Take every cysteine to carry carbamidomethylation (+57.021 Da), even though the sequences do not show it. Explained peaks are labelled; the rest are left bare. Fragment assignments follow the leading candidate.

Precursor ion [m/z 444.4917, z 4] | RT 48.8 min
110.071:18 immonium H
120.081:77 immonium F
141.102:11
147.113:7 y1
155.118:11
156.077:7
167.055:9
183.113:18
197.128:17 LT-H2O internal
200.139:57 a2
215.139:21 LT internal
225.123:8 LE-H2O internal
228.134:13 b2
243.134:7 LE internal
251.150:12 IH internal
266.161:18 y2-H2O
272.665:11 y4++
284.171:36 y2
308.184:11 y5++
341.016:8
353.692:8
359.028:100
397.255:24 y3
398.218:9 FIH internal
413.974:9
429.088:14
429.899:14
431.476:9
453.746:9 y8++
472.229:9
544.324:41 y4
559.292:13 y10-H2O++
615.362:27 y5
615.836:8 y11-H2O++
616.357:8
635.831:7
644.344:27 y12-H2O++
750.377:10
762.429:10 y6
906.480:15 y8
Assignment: NLELGLTQGSFAFIHK
Conf.: 0.99
Modifications: none
Elemental formula: C82H127N21O23
Calculated monoisotopic mass: 1773.9414 Da
Cleavages seen: 8 of 15
Organism: Homo sapiens
Neutral mass: 1773.938 Da
Residues the ladder does not order: N1-L2, E3-Q8, G9-S10

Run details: Source organism: Homo sapiens. enzyme=trypsin. Peptides were fragmented with HCD.